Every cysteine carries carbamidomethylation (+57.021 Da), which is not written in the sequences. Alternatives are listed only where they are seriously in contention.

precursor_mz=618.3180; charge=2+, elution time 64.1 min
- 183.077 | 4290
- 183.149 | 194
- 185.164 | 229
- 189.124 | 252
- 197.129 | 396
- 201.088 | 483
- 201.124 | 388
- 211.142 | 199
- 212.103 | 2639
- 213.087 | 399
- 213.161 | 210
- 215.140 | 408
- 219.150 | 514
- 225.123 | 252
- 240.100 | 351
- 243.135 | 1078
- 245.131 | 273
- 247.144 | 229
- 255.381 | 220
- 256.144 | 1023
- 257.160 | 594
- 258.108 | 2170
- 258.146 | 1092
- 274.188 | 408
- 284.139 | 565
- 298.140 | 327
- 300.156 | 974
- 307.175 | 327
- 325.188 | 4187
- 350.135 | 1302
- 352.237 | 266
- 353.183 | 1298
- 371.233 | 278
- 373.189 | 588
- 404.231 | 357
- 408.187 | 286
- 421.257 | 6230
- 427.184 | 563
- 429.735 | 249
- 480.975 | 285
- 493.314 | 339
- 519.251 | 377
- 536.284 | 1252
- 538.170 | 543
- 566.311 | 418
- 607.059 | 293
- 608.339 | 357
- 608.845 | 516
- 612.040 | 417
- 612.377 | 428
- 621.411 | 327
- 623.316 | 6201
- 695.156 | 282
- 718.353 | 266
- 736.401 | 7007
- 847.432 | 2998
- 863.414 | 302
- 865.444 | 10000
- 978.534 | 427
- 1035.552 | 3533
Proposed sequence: EAGIELSDFVR, probability 95%
Modified residues: none
Monoisotopic mass: 1234.6194 Da
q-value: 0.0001
Observed mass: 1234.621 Da
Residues the ladder does not order: E1-A2, V10-R11
Peak identities: y2 at 274.188, y3 at 421.257, y4 at 536.284, y5 at 623.316, y6 at 736.401, y7 at 865.444, y8 at 978.534, y9 at 1035.552, b2 at 201.088, b3 at 258.108, y2-NH3 at 257.160, y3-NH3 at 404.231, y7-H2O at 847.432, b2-H2O at 183.077, b3-H2O at 240.100, b4-H2O at 353.183, int(LS) at 201.124, int(IE-CO) at 215.140, int(FV-CO) at 219.150, int(IE-H2O) at 225.123, int(IE) at 243.135, int(FV) at 247.144, int(GIE) at 300.156, int(SDF) at 350.135

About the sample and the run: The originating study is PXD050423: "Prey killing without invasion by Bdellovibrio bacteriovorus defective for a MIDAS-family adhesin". Proteomics of empty E. coli prey bdelloplasts left after predation by a Bdellovibrio bacteriovorus mutant lacking the MIDAS adhesin gene bd0875. The aim was to show that predator proteins secreted during failed invasion remain in the dead prey. A single enriched sample was analysed. Sample conditions: organism: Escherichia coli prey with Bdellovibrio bacteriovorus predator; strain: B. bacteriovorus HD100 Δbd0875 on E. coli S17-1; material: empty bdelloplasts enriched by Percoll gradient; genotype: predator deletion of bd0875 (MIDAS adhesin). Digestion enzyme: trypsin. Instrument = Q Exactive; fragmentation = HCD.